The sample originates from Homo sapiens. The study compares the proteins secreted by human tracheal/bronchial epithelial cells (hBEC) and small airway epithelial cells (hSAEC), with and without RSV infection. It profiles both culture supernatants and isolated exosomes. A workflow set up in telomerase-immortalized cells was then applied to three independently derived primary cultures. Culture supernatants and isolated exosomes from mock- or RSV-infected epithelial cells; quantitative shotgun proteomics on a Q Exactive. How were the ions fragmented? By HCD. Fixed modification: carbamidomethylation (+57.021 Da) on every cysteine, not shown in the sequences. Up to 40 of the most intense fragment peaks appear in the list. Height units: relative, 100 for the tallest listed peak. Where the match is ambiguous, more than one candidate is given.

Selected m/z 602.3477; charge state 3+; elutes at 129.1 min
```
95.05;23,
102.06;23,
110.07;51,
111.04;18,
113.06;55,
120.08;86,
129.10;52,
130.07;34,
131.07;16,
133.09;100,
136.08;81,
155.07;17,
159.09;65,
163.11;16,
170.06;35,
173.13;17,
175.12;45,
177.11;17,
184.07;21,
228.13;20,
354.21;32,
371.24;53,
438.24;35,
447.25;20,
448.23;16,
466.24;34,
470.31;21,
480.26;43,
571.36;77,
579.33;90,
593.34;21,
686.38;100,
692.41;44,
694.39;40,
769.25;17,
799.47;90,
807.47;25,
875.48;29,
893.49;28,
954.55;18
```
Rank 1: HAGTVLLNSLLDTVPVR (very strong)
Molecular formula: C80H137N23O24 | Theoretical neutral mass: 1804.0207 Da | Explained intensity: 48% | Backbone bonds with an ion: 10 of 16 | Protein's organism: Homo sapiens | Neutral mass: 1804.021 Da | Residues whose order the peaks leave open: H1-V5, N8-S9, P15-V16
Identified fragments: 110.07 H immonium, 175.12 y1, 228.13 internal LN, 354.21 y3-NH3, 371.24 y3, 438.24 b9-H2O++, 447.25 b9++, 448.23 b5-H2O, 466.24 b5, 470.31 y4, 571.36 y5, 579.33 b6, 686.38 y6, 692.41 b7, 799.47 y7, 875.48 b9-H2O, 893.49 b9